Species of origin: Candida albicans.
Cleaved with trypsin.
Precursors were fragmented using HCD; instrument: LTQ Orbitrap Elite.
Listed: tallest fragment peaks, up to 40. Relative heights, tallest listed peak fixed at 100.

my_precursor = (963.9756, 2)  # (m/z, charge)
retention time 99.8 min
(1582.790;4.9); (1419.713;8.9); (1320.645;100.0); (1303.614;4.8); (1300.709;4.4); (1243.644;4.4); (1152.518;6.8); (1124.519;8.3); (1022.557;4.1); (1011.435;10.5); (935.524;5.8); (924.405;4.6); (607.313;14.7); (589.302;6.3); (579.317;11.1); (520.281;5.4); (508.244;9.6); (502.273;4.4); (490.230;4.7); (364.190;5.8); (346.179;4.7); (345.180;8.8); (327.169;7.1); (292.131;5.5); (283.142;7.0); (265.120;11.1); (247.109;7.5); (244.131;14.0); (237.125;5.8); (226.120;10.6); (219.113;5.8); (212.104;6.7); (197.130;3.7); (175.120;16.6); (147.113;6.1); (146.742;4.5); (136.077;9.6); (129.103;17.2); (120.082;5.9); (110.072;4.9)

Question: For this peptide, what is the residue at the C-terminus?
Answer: Arginine, R.

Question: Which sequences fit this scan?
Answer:
  DKTYVPVLSGANMNFDR: 0.99

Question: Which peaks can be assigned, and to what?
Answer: imm F (120.082) | imm Y (136.077) | y1 (175.120) | internal-VP (197.130) | b2-H2O (226.120) | internal-TY-CO (237.125) | b2 (244.131) | internal-TY-H2O (247.109) | internal-TY (265.120) | b3-H2O (327.169) | b3 (345.180) | internal-TYV-H2O (346.179) | internal-TYV (364.190) | b4-H2O (490.230) | b4 (508.244) | a5 (579.317) | b5-H2O (589.302) | b5 (607.313) | y8 (924.405) | y9 (1011.435) | y10 (1124.519) | y12-NH3 (1303.614) | y12 (1320.645) | y13 (1419.713) | y14 (1582.790)

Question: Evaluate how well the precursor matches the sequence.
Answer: Theory gives m/z 963.9725; the error is then +3.2 ppm.

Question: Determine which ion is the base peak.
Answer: mz=1320.645; ion=y12; description=the last 12 residues (PVLSGANMNFDR), charge 1+

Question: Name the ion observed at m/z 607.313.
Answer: m/z 607.313 is due to b5, that is, the first 5 residues (DKTYV), charge 1+.

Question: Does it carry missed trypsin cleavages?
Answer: 1 in total, after K2.